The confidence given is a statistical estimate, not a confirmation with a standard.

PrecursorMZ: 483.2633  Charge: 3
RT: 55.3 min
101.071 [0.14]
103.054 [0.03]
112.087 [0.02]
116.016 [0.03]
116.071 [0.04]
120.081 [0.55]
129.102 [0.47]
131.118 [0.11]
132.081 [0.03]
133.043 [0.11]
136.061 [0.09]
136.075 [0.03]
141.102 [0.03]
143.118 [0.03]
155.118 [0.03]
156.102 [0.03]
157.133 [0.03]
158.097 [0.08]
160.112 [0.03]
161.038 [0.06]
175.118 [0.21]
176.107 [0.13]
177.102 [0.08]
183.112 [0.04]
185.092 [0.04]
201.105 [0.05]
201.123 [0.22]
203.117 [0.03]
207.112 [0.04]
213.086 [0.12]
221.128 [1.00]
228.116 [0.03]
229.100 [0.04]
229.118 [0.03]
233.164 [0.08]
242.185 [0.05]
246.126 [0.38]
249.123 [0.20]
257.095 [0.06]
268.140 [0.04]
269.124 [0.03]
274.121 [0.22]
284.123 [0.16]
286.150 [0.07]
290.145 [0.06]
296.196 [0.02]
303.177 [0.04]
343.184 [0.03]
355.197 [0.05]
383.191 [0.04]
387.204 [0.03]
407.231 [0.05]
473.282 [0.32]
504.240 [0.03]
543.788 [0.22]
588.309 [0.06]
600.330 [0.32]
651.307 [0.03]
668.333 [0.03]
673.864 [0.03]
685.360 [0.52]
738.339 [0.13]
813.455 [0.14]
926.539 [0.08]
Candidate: TFIC[+57.0215]IKPDAVQR, 99%
Elemental formula: C64H106N18O18S; Calculated monoisotopic mass: 1446.7653 Da; Error: +1.9 ppm; Matched intensity: 69%; Bond coverage: 10 of 11; Neutral mass: 1446.768 Da
Explained peaks: 221.13 is a2, 120.08 is F immonium, 685.36 is y6, 246.13 is IC[+57.0215]-CO internal, 473.28 is y4, 600.33 is y10++, 543.79 is y9++, 274.12 is IC[+57.0215] internal, 175.12 is y1, 249.12 is b2, 284.12 is PDA internal, 813.46 is y7, 101.07 is Q immonium, 213.09 is PD internal, 133.04 is C(cam) immonium, 926.54 is y8, 286.15 is y2-NH3, 588.31 is y5, 242.19 is IK internal, 407.23 is y7++, 185.09 is PD-CO internal, 383.19 is PDAV internal, 303.18 is y2, 673.86 is y11++, 668.33 is y6-NH3, 387.20 is IC[+57.0215]I internal, 343.18 is y6++, 112.09 is R-NH3 immonium

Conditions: This one is from Brugia malayi. Experimental condition: material: microfilariae; time: microfilariae; treatment: PNGase F deglycosylation in 18O water; extract: total tryptic peptides (no enrichment). Digestion was done with trypsin. Mass spectrometer: Q Exactive. Fragmentation method: HCD.